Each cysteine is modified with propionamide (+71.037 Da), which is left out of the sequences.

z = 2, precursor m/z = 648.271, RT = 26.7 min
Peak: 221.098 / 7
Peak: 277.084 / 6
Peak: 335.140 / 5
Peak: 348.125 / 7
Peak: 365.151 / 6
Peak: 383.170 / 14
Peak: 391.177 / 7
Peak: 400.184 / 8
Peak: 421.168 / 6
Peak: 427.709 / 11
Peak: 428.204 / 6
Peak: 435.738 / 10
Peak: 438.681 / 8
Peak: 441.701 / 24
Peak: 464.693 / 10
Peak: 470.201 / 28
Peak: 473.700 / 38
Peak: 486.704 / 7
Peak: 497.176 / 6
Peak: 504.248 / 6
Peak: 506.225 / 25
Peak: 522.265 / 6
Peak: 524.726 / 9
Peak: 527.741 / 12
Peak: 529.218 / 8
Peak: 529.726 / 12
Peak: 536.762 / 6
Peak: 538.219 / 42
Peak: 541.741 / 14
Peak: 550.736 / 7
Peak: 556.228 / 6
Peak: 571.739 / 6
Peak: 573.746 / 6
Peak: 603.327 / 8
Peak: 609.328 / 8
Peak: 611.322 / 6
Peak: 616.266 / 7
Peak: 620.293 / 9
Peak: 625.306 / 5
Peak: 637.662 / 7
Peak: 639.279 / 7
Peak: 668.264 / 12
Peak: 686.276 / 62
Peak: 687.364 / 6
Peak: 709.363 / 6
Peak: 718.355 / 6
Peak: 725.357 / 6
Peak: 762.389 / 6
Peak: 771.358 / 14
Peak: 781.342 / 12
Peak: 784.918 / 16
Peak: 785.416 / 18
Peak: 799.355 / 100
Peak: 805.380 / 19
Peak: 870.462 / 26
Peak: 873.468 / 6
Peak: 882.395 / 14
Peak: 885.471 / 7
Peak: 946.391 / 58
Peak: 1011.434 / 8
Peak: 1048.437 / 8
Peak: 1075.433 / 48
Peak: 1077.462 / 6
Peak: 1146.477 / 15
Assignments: 221.10 y2 +AM; 497.18 y4 +M(ox)E; 383.17 b4; 470.20 b5 +S; 686.28 b7 +TD; 799.36 b8 +L; 400.18 b8++; 946.39 b9 +M(ox); 473.70 b9++; 1075.43 b10 +E; 538.22 b10++; 1146.48 b11 +A; 573.75 b11++; 365.15 b4-H2O; 668.26 b7-H2O; 781.34 b8-H2O; 391.18 b8-H2O++; 882.40 b9-CH4SO; 464.69 b9-H2O++; 1011.43 b10-CH4SO; 529.22 b10-H2O++; 616.27 p-CH4SO++; 277.08 internal M(ox)E; 348.13 internal M(ox)EA
Assignment: ASSHSTDLM(ox)EAM
Confidence: near certain, 99%
Formula: C50H82N14O22S2
Calculated monoisotopic mass: 1294.5170 Da
Matched intensity: 58%
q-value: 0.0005
From protein: Isoform M1 of Pyruvate kinase PKM (PKM, P14618-2)
Taxon: Homo sapiens
Observed mass: 1294.527 Da
Termini: one end was not made by the enzyme
Order taken from the database: A1-H4, T6-D7

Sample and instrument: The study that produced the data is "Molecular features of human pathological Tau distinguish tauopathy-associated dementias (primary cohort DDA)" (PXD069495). Sample species: Homo sapiens. Sample details: material: cerebral cortex; clinical group: chronic traumatic encephalopathy; extract: sarkosyl-insoluble fraction. Cleavage enzyme: trypsin. Mass spectrometer: timsTOF Pro.